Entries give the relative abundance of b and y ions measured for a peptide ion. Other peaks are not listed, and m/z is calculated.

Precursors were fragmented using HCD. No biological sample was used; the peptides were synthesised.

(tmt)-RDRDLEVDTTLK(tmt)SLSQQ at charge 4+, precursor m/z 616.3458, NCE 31
147.076	999	y1
275.135	182	y2
362.167	182	y3
386.271	61	b1
386.717	212	b4^2+
410.221	121	b8^3+
477.586	61	b10^3+
501.298	61	b2
507.780	61	b6^2+
557.314	61	b7^2+
614.828	575	b8^2+
617.864	212	y9^2+
634.367	757	b12^3+
663.377	545	b13^3+
701.072	605	b14^3+
715.875	151	b10^2+
730.083	272	b15^3+
772.426	61	b4
772.769	212	b16^3+

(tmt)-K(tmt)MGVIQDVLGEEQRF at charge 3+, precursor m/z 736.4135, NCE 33
166.086	10	y1
294.218	40	b1^2+
322.187	20	y2
359.738	40	b2^2+
388.249	150	b3^2+
437.783	380	b4^2+
450.246	170	y3
494.325	290	b5^2+
558.354	200	b6^2+
579.289	70	y4
587.428	30	b1
615.868	999	b7^2+
665.402	330	b8^2+
708.331	30	y5
721.944	160	b9^2+
750.455	70	b10^2+
765.353	260	y6
775.490	30	b3
814.976	70	b11^2+
874.558	60	b4
878.437	180	y7
977.505	130	y8
987.643	30	b5
1092.532	100	y9
1220.591	70	y10
1230.728	20	b7
1333.675	40	y11

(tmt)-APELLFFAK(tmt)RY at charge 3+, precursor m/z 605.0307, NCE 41
301.207	779	b1
338.182	60	y2
457.276	60	y5^2+
527.303	619	b3
530.811	90	y6^2+
587.353	40	y7^2+
640.387	769	b4
643.895	230	y8^2+
695.440	40	y3
708.416	60	y9^2+
753.471	519	b5
756.942	999	y10^2+
766.477	80	y4
900.539	120	b6
913.546	120	y5
1060.614	110	y6
1173.698	60	y7